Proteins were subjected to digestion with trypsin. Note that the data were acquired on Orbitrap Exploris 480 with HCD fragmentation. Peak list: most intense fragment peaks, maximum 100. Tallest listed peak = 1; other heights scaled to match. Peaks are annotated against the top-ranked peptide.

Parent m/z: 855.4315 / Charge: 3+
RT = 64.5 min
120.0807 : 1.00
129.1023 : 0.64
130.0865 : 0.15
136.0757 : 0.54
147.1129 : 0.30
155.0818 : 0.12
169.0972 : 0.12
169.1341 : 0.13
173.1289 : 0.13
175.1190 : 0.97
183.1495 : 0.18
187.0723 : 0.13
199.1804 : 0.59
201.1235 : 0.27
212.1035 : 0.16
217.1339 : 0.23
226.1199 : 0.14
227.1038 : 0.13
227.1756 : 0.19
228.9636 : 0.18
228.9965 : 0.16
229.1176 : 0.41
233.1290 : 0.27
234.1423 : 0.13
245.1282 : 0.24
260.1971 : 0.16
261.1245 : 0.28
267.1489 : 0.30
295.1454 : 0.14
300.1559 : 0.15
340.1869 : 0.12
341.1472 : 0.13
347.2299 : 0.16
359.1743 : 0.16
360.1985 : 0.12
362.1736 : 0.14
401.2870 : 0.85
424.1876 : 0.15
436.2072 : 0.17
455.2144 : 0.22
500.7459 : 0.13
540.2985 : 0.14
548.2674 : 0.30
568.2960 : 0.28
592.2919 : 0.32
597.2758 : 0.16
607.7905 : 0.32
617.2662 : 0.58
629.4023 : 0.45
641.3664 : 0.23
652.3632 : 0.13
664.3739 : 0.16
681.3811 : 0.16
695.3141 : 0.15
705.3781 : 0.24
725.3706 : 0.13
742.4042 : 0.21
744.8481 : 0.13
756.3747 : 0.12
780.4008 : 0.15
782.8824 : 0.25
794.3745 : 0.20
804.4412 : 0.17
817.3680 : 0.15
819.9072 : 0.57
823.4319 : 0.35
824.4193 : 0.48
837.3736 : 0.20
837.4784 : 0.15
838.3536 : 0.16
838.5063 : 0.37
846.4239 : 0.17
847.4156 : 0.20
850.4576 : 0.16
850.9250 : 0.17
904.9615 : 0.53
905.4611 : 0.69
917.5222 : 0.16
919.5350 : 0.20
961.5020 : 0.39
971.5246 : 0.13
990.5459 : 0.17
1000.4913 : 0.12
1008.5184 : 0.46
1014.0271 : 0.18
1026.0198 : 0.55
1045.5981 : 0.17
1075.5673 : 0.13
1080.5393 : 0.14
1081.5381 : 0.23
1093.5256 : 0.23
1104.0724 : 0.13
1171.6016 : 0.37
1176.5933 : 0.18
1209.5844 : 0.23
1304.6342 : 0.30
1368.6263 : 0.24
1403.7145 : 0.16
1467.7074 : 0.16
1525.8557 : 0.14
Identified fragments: 175.1190 [y1 +R], 360.1985 [y3 +GQ], 245.1282 [y4++ +E], 742.4042 [y6 +PR], 1000.4913 [y8 +EE], 500.7459 [y8++], 607.7905 [y10++ +VD], 819.9072 [y14++], 904.9615 [y16++ +VA], 961.5020 [y17++ +L], 1026.0198 [y18++ +E], 1075.5673 [y19++ +V], 1104.0724 [y20++ +G], 229.1176 [b2 +LD], 756.3747 [b7], 725.3706 [y6-NH3], 846.4239 [y15-H2O++], 201.1235 [a2], 905.4611 [y16++ 13C]
Assignment: LDEGVELVAPLVDVDEEPREGQR (confidence 99%)
Mods: none
Bonds covered: 13 of 22
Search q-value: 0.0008
Precursor neutral mass: 2563.273 Da
Residues the ladder does not order: L1-D2, V8-A9, P10-D13, V14-D15, P18-R19, G21-Q22